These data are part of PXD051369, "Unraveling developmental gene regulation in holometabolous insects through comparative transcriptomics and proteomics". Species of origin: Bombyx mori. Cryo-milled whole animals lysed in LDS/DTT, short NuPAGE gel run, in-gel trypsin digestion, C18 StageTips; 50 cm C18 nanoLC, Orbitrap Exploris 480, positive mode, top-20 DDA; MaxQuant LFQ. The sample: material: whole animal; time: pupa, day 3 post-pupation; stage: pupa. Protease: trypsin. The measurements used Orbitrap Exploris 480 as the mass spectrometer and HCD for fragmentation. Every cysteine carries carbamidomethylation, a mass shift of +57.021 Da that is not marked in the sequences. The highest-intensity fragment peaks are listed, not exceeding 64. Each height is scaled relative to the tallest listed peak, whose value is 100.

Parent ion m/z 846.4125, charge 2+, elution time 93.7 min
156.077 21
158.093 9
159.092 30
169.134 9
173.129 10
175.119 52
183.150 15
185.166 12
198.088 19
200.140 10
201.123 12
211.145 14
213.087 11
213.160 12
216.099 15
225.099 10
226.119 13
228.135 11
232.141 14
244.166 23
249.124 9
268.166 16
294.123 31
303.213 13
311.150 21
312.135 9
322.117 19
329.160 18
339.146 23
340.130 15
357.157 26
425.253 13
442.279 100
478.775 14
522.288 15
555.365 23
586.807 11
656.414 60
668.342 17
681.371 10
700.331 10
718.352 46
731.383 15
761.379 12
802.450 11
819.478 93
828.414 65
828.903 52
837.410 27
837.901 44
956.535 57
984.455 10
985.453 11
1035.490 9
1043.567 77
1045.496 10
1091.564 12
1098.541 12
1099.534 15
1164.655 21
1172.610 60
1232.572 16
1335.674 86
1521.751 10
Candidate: [+42.0106]-QWYESHYTLPLGR
Confidence: 0.80
Alternative assignments: none of these, probability 0.20
Ion assignments: {"y1-NH3": 158.093, "imm W": 159.092, "y1": 175.119, "internal LP-CO": 183.150, "internal LP": 211.145, "internal SH": 225.099, "y2": 232.141, "internal PLG": 268.166, "a2": 329.160, "b2-H2O": 339.146, "b2-NH3": 340.130, "b2": 357.157, "y4-NH3": 425.253, "y4": 442.279, "y8 2+": 478.775, "y9 2+": 522.288, "y5": 555.365, "y10 2+": 586.807, "y6": 656.414, "y11 2+": 668.342, "y12 2+": 761.379, "y7-NH3": 802.450, "y7": 819.478, "p-H2O 2+": 837.410, "p-NH3 2+": 837.901, "y8": 956.535, "y9": 1043.567, "y10": 1172.610, "y11": 1335.674, "y12": 1521.751}